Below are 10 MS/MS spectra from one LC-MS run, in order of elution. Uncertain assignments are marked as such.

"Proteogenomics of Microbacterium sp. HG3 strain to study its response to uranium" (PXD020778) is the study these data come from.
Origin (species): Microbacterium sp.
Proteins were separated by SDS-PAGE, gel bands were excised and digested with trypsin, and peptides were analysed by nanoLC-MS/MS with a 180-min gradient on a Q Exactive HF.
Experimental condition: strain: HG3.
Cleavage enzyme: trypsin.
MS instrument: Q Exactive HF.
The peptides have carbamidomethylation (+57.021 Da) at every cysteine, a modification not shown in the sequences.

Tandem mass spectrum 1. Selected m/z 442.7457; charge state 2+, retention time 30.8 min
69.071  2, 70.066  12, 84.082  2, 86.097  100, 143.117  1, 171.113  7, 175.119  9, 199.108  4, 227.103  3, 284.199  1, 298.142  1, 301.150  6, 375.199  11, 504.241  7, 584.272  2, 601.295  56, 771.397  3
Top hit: LGIPEAER
P(correct): 99%
Chemical formula: C38H65N11O13
Monoisotopic mass: 883.4763 Da
Precursor neutral mass: 883.477 Da
Order not shown by the fragments: A6-E7
Labelled peaks:
- 70.066: imm(P)
- 86.097: imm(L/I)
- 143.117: a2
- 171.113: b2
- 175.119: y1
- 199.108: int(PE-CO)
- 227.103: int(PE)
- 284.199: b3
- 298.142: int(PEA)
- 301.150: y5++
- 375.199: y3
- 504.241: y4
- 584.272: y5-NH3
- 601.295: y5
- 771.397: y7

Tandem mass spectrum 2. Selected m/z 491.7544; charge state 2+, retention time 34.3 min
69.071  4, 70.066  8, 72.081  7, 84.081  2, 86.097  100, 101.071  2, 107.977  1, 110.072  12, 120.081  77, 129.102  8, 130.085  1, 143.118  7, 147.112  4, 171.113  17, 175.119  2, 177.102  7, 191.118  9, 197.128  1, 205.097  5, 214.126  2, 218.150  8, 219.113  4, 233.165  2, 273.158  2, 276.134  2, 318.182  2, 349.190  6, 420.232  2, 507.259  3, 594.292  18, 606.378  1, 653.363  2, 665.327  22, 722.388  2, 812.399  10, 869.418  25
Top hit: IGFASSAMAK
P(correct): 99%
Chemical formula: C43H71N11O13S
Monoisotopic mass: 981.4954 Da
Precursor neutral mass: 981.494 Da
Order not shown by the fragments: none
Labelled peaks:
- 84.081: imm(K-NH3)
- 86.097: imm(L/I)
- 120.081: imm(F)
- 129.102: y1-H2O
- 130.085: y1-NH3
- 143.118: a2
- 147.112: y1
- 171.113: b2
- 177.102: int(GF-CO)
- 191.118: int(FA-CO)
- 205.097: int(GF)
- 218.150: y2
- 219.113: int(FA)
- 276.134: int(GFA)
- 318.182: b3
- 349.190: y3
- 420.232: y4
- 507.259: y5
- 594.292: y6
- 665.327: y7
- 812.399: y8
- 869.418: y9

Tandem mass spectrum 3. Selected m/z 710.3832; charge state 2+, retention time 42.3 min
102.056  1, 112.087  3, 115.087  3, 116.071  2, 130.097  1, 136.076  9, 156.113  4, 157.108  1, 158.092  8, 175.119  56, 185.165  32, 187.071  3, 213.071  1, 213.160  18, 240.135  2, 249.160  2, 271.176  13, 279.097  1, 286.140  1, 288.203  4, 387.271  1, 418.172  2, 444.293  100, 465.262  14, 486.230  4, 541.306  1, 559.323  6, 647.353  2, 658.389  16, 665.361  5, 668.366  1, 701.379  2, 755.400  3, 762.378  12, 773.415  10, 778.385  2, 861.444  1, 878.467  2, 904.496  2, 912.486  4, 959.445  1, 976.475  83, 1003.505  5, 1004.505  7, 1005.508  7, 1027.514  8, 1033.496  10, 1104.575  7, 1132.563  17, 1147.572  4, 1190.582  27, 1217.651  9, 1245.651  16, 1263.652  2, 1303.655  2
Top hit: VIYDRDVDGVLR
P(correct): 99%
Chemical formula: C62H102N18O20
Monoisotopic mass: 1418.7518 Da
Precursor neutral mass: 1418.752 Da
Order not shown by the fragments: V1-I2, Y3-D4
Labelled peaks:
- 112.087: imm(R-NH3)
- 136.076: imm(Y)
- 157.108: y1-H2O
- 158.092: y1-NH3
- 175.119: y1
- 185.165: a2
- 213.160: b2
- 271.176: y2-NH3
- 279.097: int(YD)
- 288.203: y2
- 387.271: y3
- 444.293: y4
- 465.262: y8++
- 486.230: int(DRDV)
- 541.306: y5-H2O
- 559.323: y5
- 647.353: b5
- 658.389: y6
- 701.379: p-H2O++
- 755.400: y7-H2O
- 762.378: b6
- 773.415: y7
- 861.444: b7
- 912.486: y8-NH3
- 959.445: b8-NH3
- 976.475: b8
- 1005.508: a9
- 1027.514: y9-NH3
- 1033.496: b9
- 1104.575: a10
- 1132.563: b10
- 1190.582: y10-NH3
- 1217.651: a11
- 1245.651: b11
- 1303.655: y11-NH3

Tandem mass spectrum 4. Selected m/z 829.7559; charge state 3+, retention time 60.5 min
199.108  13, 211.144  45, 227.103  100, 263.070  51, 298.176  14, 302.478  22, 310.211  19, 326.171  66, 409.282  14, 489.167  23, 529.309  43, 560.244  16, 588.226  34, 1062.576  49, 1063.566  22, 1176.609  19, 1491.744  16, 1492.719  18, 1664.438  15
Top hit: M(+15.99)DPEVPLVVSEVNPHAIDERPK
P(correct): 90%
Chemical formula: C108H175N29O36S
Monoisotopic mass: 2486.2475 Da
Precursor neutral mass: 2486.246 Da
Order not shown by the fragments: M1-D2, P3-E4, P6-V9, S10-V12, P14-D18, E19-K22
Labelled peaks:
- 263.070: b2
- 310.211: int(VPL)
- 326.171: int(PEV)
- 409.282: int(VPLV)
- 489.167: b4
- 529.309: y4
- 588.226: b5
- 1062.576: y9
- 1176.609: y10
- 1491.744: y13

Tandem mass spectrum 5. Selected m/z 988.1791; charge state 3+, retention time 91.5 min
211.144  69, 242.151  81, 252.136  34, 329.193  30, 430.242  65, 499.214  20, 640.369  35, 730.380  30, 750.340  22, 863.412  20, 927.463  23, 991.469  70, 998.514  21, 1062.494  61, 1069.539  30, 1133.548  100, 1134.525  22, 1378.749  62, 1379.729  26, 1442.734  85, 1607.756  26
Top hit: LQVDLAPQDGTPATLPLVAANM(+15.99)NSVTGPR
P(correct): 90%
Chemical formula: C127H212N36O43S
Monoisotopic mass: 2961.5230 Da
Precursor neutral mass: 2961.515 Da
Order not shown by the fragments: L1-Q2, V3-A6, P7-L15, P16-V18, N21-M22, N23-V25, G27-R29
Labelled peaks:
- 211.144: int(LP)
- 242.151: b2
- 329.193: y3
- 430.242: y4
- 499.214: int(PQDGT)
- 640.369: b6
- 730.380: y7
- 927.463: y9-CH4SO
- 991.469: y9
- 1062.494: y10
- 1069.539: y11-CH4SO
- 1133.548: y11
- 1378.749: y14-CH4SO
- 1442.734: y14

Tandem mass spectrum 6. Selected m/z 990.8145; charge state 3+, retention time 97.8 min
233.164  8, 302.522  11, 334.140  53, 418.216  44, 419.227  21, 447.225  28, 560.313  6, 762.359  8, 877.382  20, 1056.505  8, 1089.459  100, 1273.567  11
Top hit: ADFILANDPDADRLAVAIPDDSAADGWR
P(correct): 80%
Not ruled out: ADFILANDPDADRLAVAIPDDSAEGGWR [10%]
Different peptides fit this precursor.
Precursor neutral mass: 2969.422 Da
Labelled peaks, taking the likeliest candidate:
- 334.140: b3
- 418.216: y3
- 419.227: a4
- 447.225: b4
- 560.313: b5
- 762.359: y7
- 877.382: y8
- 1089.459: y10
- 1273.567: y12

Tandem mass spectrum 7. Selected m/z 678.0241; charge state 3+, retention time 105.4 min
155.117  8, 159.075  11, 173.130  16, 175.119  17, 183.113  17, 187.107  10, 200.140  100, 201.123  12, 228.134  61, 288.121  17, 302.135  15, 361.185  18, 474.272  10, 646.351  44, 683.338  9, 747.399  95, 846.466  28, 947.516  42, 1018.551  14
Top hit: NLSAEVSVDVATVTTALGER
P(correct): 90%
Chemical formula: C85H146N24O33
Monoisotopic mass: 2031.0484 Da
Precursor neutral mass: 2031.050 Da
Order not shown by the fragments: N1-L2, S3-V10, T15-A16, G18-E19
Labelled peaks:
- 159.075: int(SA)
- 173.130: int(LS-CO)
- 175.119: y1
- 183.113: int(LS-H2O)
- 187.107: int(VS)
- 200.140: a2
- 201.123: int(LS)
- 228.134: b2
- 288.121: int(SAE)
- 302.135: int(SVD)
- 361.185: y3
- 474.272: y4
- 646.351: y6
- 683.338: b7-H2O
- 747.399: y7
- 846.466: y8
- 947.516: y9
- 1018.551: y10

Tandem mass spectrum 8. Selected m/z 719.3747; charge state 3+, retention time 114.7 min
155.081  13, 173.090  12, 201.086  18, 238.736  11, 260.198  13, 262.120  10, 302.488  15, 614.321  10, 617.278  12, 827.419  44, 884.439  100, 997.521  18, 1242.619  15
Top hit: AELGVPTVFNMLGPLCNPAR
P(correct): 90%
Chemical formula: C95H154N26O27S2
Monoisotopic mass: 2155.0918 Da
Precursor neutral mass: 2155.102 Da
Order not shown by the fragments: A1-E2, L3-F9, N10-M11, P14-L15, C16-R20
Labelled peaks:
- 155.081: int(GP)
- 173.090: a2
- 201.086: b2
- 262.120: int(FN)
- 617.278: y5
- 827.419: y7
- 884.439: y8
- 997.521: y9
- 1242.619: y11

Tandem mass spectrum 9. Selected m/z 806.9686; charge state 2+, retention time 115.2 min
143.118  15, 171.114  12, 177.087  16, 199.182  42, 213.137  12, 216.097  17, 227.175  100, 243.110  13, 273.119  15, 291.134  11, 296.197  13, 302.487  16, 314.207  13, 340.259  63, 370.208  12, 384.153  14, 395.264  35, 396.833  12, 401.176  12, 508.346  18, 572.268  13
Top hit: LLLLSVSGVAAGLQNTG
P(correct): 90%
Chemical formula: C71H125N19O23
Monoisotopic mass: 1611.9196 Da
Precursor neutral mass: 1611.923 Da
Order not shown by the fragments: L4-Q14, T16-G17
Labelled peaks:
- 143.118: int(VA-CO)
- 171.114: int(VA)
- 177.087: y2
- 199.182: a2
- 216.097: int(NT)
- 227.175: b2
- 243.110: int(QN)
- 273.119: y3-H2O
- 291.134: y3
- 296.197: int(LLS-H2O)
- 314.207: int(LLS)
- 340.259: b3
- 370.208: int(AGLQ)
- 401.176: y4-H2O
- 572.268: y6-NH3

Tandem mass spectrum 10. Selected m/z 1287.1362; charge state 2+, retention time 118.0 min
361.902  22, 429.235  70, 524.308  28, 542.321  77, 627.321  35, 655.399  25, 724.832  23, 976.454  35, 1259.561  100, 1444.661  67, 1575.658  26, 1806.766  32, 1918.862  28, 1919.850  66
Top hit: SVIELILTEMGQPADAYDHVTDR
P(correct): 90%
Chemical formula: C111H177N29O39S
Monoisotopic mass: 2572.2479 Da
Precursor neutral mass: 2572.258 Da
Order not shown by the fragments: S1-E4, L7-E9, G11-Q12, P13-D15, A16-D18, H19-R23
Labelled peaks:
- 429.235: b4
- 524.308: b5-H2O
- 542.321: b5
- 627.321: y5
- 655.399: b6
- 976.454: y8
- 1259.561: y11
- 1444.661: y13
- 1575.658: y14
- 1918.862: y17